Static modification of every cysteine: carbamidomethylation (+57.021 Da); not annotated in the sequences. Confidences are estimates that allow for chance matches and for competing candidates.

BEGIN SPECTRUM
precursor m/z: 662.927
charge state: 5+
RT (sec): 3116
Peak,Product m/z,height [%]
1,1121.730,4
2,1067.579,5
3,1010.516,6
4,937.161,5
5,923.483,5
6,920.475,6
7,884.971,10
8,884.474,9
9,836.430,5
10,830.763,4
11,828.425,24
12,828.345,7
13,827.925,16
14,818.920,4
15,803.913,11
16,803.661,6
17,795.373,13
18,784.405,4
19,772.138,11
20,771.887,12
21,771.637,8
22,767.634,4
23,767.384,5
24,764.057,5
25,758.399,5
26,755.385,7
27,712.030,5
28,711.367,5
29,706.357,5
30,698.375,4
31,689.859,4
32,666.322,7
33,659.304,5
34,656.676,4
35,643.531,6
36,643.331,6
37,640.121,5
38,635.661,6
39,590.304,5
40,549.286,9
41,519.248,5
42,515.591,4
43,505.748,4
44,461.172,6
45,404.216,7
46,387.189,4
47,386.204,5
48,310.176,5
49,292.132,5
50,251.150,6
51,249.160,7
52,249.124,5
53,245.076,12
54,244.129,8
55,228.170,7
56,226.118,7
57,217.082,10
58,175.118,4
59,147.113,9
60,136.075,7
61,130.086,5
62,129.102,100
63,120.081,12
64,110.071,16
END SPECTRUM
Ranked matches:
* VKDEFSVDKEASAHISGDKSGLSKEFDQEK: probable
Modified residues: none; Formula: C142H224N38O53; Monoisotopic mass: 3309.6001 Da; Matched intensity: 49%; Bond coverage: 13 of 29; Organism: Homo sapiens; Order taken from the database: V1-K2, D3-S6, V7-E10, A11-A13, H14-I15, G17-D18, K19-L22, S23-K24, Q28-E29
Fragment matches: Imm-H (110.071), Imm-F (120.081), y1-H2O (129.102), y1-NH3 (130.086), y1 (147.113), b2 (228.170), y3-H2O (386.204), y3-NH3 (387.189), y3 (404.216), y8^2+ (505.748), y4 (519.248), y17^3+ (635.661), y5 (666.322), y12-NH3^2+ (689.859), y12^2+ (698.375), b6 (706.357), y20^3+ (712.030), y14^2+ (784.405), y6 (795.373), y15^2+ (827.925), y15^2+ M+1 (828.425)

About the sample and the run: Organism of origin: Homo sapiens. Experimental condition: clinical group: histologically normal; time: adult; material: frontal cortex; extract: basic reversed-phase peptide fractionation; method: basic reversed-phase fractionation, LTQ Orbitrap Elite; fraction: 24. Cleavage enzyme: trypsin. Method used for fragmentation: HCD.